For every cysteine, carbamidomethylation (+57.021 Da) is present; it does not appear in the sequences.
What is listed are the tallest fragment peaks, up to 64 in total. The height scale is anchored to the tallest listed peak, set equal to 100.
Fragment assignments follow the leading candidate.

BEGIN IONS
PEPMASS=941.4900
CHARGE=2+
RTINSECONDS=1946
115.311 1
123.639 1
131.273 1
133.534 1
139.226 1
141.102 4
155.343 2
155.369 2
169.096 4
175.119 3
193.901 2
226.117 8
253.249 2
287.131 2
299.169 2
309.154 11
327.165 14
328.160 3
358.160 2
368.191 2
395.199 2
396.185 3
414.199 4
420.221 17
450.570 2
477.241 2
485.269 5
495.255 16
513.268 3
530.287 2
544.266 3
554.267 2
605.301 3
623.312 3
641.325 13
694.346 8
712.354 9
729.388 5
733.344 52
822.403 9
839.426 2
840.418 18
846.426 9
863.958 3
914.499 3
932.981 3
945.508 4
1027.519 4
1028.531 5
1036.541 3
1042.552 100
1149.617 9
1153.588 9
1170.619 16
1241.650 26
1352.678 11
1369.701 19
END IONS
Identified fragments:
141.102,a2+
169.096,b2+
175.119,y1+
226.117,b3+
299.169,a4+
309.154,b4-H2O+
327.165,b4+
328.160,int QAQ
396.185,b5-H2O+
414.199,b5+
420.221,y4+
485.269,a6+
495.255,b6-H2O+
513.268,b6+
623.312,b7-H2O+
641.325,b7+
694.346,b8-H2O+
712.354,b8+
733.344,y7+
822.403,b9-H2O+
840.418,b9+
846.426,y8+
932.981,p-NH3++
945.508,y9+
1036.541,b11+
1042.552,y10+
1149.617,b12+
1153.588,y11-NH3+
1170.619,y11+
1241.650,y12+
1352.678,y13-NH3+
1369.701,y13+
Top hit: PAGTSVQAQPVLPTDSASR - 99%
Elemental formula: C79H132N24O29
Precursor mass error: +3.3 ppm
Bonds covered: 13 of 18

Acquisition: This one is from Homo sapiens. Fragmentation mode: HCD.